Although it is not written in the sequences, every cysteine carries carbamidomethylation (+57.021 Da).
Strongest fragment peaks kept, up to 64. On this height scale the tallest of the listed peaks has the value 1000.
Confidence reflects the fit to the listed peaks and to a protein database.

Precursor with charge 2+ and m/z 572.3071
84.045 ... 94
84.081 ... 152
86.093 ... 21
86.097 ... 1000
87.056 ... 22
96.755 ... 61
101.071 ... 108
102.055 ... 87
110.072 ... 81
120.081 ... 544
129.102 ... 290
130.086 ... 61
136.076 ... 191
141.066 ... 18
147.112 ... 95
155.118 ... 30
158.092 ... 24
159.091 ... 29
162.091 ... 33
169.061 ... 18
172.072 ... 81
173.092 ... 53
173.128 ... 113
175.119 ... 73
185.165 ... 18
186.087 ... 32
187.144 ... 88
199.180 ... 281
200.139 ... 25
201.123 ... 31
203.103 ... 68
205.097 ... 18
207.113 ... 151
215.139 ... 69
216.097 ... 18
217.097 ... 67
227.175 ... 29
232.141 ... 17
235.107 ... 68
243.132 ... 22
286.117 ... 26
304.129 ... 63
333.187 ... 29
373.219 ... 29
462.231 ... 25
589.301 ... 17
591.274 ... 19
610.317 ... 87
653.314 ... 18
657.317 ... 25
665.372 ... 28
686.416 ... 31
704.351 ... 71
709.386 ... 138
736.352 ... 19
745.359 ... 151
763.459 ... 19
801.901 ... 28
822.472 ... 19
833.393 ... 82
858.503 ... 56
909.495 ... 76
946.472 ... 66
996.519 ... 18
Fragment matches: 147.112 [y1 +K], 610.317 [y5], 709.386 [y6 +V], 822.472 [y7 +I], 909.495 [y8 +S], 996.519 [y9 +S], 235.107 [b2 +FS], 129.102 [y1-H2O], 130.086 [y1-NH3], 217.097 [b2-H2O], 304.129 [b3-H2O], 833.393 [b8-NH3], 207.113 [a2], 173.128 [internal SI-CO], 201.123 [internal SI], 216.097 [internal TN], 84.081 [imm. K-NH3], 86.097 [imm. L/I], 87.056 [imm. N], 120.081 [imm. F]
Best candidate: FSSIVTNTFK
Estimated confidence: almost certain
Calculated monoisotopic mass: 1142.5972 Da
Mass error: +2.2 ppm
Backbone bonds with an ion: 6 of 9
From protein: Lysosomal Pro-X carboxypeptidase (TRIADDRAFT_19181, B3RLS2)
Protein positions: 189-198
Precursor neutral mass: 1142.600 Da
Residues whose order the peaks leave open: T6-F9
Likely also present: ILGQDDKIELEETGR/3 at m/z 572.63, with 175.119 [y1], 227.175 [b2], 232.141 [y2], 333.187 [y3], 462.231 [y4], 591.274 [y5], 704.351 [y6]

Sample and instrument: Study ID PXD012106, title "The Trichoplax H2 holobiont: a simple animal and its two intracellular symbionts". In terms of species, the sample is from Trichoplax sp. H2. FASP digestion of pooled Trichoplax (10 or 30 animals), 0.8-3 ug peptide, nanoLC 75 cm C18 column with 460 min gradient, Q Exactive Plus. Sample conditions: material: whole animals. Protein cleavage by trypsin. Fragmentation | HCD.